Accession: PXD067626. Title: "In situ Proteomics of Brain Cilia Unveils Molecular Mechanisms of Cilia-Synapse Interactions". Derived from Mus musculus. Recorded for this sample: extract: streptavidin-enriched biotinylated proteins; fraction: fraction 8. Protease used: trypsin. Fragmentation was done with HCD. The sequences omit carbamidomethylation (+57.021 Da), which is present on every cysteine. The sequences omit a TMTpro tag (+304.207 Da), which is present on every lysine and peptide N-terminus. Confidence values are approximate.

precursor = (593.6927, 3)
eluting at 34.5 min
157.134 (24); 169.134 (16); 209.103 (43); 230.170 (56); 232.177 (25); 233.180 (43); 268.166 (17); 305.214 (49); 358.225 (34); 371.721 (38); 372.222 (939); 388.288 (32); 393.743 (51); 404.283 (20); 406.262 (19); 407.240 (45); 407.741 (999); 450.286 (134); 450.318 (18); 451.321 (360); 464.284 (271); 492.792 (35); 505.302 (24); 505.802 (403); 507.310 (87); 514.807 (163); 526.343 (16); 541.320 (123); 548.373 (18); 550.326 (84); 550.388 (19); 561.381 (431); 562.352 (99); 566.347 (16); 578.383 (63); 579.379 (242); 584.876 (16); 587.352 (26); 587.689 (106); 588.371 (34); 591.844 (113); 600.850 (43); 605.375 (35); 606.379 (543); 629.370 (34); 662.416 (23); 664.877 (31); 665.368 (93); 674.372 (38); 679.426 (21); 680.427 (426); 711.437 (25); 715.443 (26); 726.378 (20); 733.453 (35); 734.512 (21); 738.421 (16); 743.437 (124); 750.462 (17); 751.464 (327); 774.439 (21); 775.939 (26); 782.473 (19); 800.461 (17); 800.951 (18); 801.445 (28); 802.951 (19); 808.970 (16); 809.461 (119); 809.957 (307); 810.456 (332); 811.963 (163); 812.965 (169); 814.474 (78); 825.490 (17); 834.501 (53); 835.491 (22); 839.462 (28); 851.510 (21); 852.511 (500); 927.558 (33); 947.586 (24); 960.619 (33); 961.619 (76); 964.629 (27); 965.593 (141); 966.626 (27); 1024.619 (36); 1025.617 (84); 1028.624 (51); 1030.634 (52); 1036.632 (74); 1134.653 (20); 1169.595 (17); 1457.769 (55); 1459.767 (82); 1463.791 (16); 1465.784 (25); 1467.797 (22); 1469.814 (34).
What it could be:
  TTVHAITATQK	99%
Modifications: only the fixed ones
Theoretical neutral mass: 1778.0547 Da
Error: +0.9 ppm
Intensity explained: 66%
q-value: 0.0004
Observed mass: 1778.056 Da
Peak identities:
y1+ 451.321
y2+ 579.379
y3+ 680.427
y4+ 751.464
y5+ 852.511
y6+ 965.593
y7+ 1036.632
y8++ 587.352
b1+ 406.262
b2+ 507.310
b3+ 606.379
b4+ 743.437
b4++ 372.222
b5+ 814.474
b5++ 407.741
b6+ 927.558
b6++ 464.284
b7++ 514.807
b8++ 550.326
b9++ 600.850
b10++ 664.877
y2-NH3+ 562.352
y3-H2O+ 662.416
y4-H2O+ 733.453
y5-H2O+ 834.501
y5-NH3+ 835.491
y6-H2O+ 947.586
b3-H2O+ 588.371
b7-H2O++ 505.802
b8-H2O++ 541.320
b9-H2O++ 591.844
a3+ 578.383
a4+ 715.443
p-H2O+++ 587.689
int. HA 209.103
tag ion 305.214